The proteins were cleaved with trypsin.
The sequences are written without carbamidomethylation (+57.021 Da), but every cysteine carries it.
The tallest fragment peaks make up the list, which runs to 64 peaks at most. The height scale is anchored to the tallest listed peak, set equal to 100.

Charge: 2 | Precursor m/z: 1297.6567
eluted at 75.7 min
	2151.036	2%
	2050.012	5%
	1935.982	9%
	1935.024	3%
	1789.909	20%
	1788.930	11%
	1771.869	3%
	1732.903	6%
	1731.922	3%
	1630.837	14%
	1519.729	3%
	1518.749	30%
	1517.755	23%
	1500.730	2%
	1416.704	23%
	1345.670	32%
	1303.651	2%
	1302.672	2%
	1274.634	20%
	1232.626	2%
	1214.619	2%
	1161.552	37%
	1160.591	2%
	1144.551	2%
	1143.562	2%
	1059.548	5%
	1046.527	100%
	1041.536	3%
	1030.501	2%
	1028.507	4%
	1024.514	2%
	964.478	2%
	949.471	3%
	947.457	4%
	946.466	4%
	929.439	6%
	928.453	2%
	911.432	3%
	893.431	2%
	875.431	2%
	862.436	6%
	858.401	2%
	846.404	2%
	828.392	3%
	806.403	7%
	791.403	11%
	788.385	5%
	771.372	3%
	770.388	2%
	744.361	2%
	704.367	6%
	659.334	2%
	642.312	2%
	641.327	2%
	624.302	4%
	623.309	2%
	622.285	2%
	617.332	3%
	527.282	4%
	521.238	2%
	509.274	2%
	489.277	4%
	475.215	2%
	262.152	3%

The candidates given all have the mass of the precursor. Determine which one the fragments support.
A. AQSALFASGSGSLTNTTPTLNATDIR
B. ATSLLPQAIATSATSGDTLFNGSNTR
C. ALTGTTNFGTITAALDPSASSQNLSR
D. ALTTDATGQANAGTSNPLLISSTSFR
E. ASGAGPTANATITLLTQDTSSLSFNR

Answer: C

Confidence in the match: confident, 99%
Peak assignments:
y2+: 262.152
y4+: 489.277
y5+: 617.332
y6+: 704.367
y7+: 791.403
y8+: 862.436
y9+: 949.471
y10+: 1046.527
y11+: 1161.552
y12+: 1274.634
y13+: 1345.670
y14+: 1416.704
y15+: 1517.755
y16+: 1630.837
y18+: 1788.930
y19+: 1935.982
y20+: 2050.012
y21+: 2151.036
b7+: 659.334
b8+: 806.403
b10+: 964.478
y10-H2O+: 1028.507
y15-NH3+: 1500.730
y18-NH3+: 1771.869
b6-H2O+: 527.282
b7-H2O+: 641.327
b7-NH3+: 642.312
b8-H2O+: 788.385
b9-NH3+: 846.404
b10-H2O+: 946.466
b10-NH3+: 947.457
b11-H2O+: 1059.548
b12-H2O+: 1160.591
b13-NH3+: 1232.626
b14-H2O+: 1302.672
b14-NH3+: 1303.651
y15+ 13C: 1518.749